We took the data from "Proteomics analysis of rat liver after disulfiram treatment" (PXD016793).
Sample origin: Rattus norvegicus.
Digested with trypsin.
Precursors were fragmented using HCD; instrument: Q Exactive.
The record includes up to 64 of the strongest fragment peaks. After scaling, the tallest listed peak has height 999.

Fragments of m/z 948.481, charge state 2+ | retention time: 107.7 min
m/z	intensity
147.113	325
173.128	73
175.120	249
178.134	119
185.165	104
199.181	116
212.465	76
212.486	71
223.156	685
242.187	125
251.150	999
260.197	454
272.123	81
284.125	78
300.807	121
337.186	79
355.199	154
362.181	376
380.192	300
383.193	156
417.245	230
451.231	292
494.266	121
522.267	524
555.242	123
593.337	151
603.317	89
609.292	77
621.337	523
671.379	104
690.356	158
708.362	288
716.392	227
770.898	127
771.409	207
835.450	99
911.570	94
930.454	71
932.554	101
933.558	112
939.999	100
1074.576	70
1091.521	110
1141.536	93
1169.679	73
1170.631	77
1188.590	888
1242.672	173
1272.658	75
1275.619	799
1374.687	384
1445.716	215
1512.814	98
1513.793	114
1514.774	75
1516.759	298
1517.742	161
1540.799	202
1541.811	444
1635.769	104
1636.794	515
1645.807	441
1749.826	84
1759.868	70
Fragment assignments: 175.120 y1; 223.156 a2; 251.150 b2; 272.123 internal EAA; 355.199 internal AVSP; 362.181 b3-H2O; 380.192 b3; 417.245 y3; 451.231 b4; 522.267 b5; 593.337 a6; 603.317 y5; 621.337 b6; 690.356 b7-H2O; 708.362 b7; 716.392 y6; 1188.590 y10; 1275.619 y11; 1374.687 y12; 1445.716 y13; 1516.759 y14; 1645.807 y15
Proposed peptides:
  HLEAAVSPPYDIADLER [99%]
PTMs: none; Formula: C84H130N22O28; Theoretical neutral mass: 1894.9425 Da; Bonds covered: 10 of 16; Neutral mass: 1894.947 Da; Stretches of unproven order: H1-L2, P8-D11, A13-D14, L15-E16